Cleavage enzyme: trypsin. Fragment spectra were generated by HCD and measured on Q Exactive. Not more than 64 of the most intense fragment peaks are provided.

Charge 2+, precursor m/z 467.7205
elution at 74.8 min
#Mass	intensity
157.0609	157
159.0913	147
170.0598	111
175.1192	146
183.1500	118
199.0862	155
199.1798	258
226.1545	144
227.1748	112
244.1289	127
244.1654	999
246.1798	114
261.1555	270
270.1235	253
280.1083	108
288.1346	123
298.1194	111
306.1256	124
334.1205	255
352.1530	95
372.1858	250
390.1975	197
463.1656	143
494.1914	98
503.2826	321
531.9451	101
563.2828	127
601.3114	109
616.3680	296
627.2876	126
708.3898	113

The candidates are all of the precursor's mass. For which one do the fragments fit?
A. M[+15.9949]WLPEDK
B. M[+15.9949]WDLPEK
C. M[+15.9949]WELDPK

Best fit: C
b and y ions that find a matching peak: 2 for A, 2 for B and 4 for C.

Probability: 95%
Fragment annotation: 244.1654 y2, 601.3114 y5, 334.1205 b2, 463.1656 b3, 226.1545 y2-H2O, 270.1235 b2-CH4SO, 306.1256 a2, 159.0913 immonium W